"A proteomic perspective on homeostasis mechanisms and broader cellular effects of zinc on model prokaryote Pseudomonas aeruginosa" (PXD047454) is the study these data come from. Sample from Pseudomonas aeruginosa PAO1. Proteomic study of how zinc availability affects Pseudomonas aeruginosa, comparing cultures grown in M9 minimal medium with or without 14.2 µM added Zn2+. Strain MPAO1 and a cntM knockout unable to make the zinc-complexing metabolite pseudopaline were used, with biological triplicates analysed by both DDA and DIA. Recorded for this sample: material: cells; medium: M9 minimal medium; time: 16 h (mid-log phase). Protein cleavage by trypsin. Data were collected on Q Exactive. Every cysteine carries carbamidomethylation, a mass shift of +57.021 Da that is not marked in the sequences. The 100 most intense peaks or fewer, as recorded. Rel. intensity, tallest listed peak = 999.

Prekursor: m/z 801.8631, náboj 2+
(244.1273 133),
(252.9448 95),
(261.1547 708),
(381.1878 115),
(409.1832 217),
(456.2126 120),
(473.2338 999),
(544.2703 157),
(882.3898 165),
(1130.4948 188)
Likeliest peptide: DGVHFDQM(+15.99)IAPDNK
Certainty: 90%
Modified residues: oxidation on M8
Calculated mass: 1601.7144 Da
Cleavages seen: 4 of 13
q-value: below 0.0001
Protein match: Insulin-cleaving metalloproteinase outer membrane protein (icmP, Q9HW32)
Residues: 392-405
Observed mass: 1601.712 Da
Ion assignments:
- 244.1273: a3
- 261.1547: y2
- 381.1878: a4
- 409.1832: b4
- 473.2338: y4
- 544.2703: y5
- 1130.4948: b10